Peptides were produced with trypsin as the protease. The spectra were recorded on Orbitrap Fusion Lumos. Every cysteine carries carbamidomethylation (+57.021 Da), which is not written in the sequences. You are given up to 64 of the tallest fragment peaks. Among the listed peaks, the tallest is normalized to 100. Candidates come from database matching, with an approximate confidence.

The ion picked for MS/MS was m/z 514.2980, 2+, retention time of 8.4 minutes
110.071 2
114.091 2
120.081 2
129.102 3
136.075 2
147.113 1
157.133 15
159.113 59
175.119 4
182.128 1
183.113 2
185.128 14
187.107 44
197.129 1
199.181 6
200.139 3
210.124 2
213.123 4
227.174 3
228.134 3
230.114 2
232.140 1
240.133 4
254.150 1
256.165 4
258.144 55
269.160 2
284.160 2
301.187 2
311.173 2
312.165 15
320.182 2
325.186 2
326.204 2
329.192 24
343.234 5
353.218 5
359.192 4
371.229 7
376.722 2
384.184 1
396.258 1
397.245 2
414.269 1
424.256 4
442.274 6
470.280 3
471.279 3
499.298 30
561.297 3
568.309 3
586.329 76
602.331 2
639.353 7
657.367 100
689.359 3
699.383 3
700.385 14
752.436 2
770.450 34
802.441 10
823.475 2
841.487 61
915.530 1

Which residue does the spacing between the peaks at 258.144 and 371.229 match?
The residue mass of leucine or isoleucine (L/I) is 113.084, which matches the gap of 113.085.

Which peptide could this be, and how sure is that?
SVALASGLPGR
Reliability: confident

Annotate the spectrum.
175.12: y1, 232.14: y2, 329.19: y3, 499.30: y5, 657.37: y7, 770.45: y8, 841.49: y9, 187.11: b2, 258.14: b3, 371.23: b4, 312.17: y3-NH3, 639.35: y7-H2O, 320.18: y7-H2O++, 752.44: y8-H2O, 376.72: y8-H2O++, 823.48: y9-H2O, 240.13: b3-H2O, 353.22: b4-H2O, 424.26: b5-H2O, 568.31: b7-H2O, 159.11: a2, 343.23: a4, 157.13: internal AL-CO, 185.13: internal AL, 256.17: internal ALA, 325.19: internal GLPG

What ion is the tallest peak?
For m/z 657.367, the assignment is y7: the last 7 residues (ASGLPGR), charge 1+.

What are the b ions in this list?
b2, b3 and b4.

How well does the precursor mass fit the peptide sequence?
Computed m/z 514.2984, giving -0.7 ppm error.